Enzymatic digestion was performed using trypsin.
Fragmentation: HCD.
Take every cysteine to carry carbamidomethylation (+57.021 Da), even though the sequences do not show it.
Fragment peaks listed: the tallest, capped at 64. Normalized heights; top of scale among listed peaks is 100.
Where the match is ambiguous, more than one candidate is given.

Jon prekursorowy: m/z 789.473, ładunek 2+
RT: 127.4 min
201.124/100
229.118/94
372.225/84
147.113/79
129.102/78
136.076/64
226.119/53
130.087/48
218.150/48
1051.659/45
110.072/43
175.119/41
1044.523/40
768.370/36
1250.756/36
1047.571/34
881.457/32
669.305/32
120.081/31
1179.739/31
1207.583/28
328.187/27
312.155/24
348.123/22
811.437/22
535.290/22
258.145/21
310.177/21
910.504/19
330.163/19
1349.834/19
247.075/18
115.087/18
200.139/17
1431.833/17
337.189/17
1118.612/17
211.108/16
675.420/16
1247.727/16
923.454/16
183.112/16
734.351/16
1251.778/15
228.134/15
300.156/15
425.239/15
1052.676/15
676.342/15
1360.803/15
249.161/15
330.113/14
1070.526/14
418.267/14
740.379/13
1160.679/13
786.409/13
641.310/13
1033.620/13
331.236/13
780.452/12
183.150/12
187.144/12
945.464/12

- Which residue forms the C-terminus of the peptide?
  K (lysine).

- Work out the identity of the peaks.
  147.113	y1 +K
218.150	y2 +A
331.236	y3 +L
418.267	y4 +S
1051.659	y10
1179.739	y12 +GA
1250.756	y13 +A
1349.834	y14 +V
675.420	y14++
229.118	b2 +EV
328.187	b3 +V
1160.679	b12
1247.727	b13 +S
1360.803	b14 +L
1431.833	b15 +A
129.102	y1-H2O
130.087	y1-NH3
200.139	y2-H2O
211.108	b2-H2O
310.177	b3-H2O
201.124	a2
780.452	p-H2O++
226.119	internal GAP
228.134	internal VAG

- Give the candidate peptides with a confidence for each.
  EVVAGAPRPGLLSLAK
Reliability: 0.99

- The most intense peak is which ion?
  The peak at m/z 201.124 belongs to a2, i.e. the first 2 residues (EV), charge 1+, minus CO.

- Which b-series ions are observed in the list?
  b2, b3, b12, b13, b14 and b15.

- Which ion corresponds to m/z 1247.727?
  m/z 1247.727 is identified as b13, representing the first 13 residues (EVVAGAPRPGLLS), charge 1+.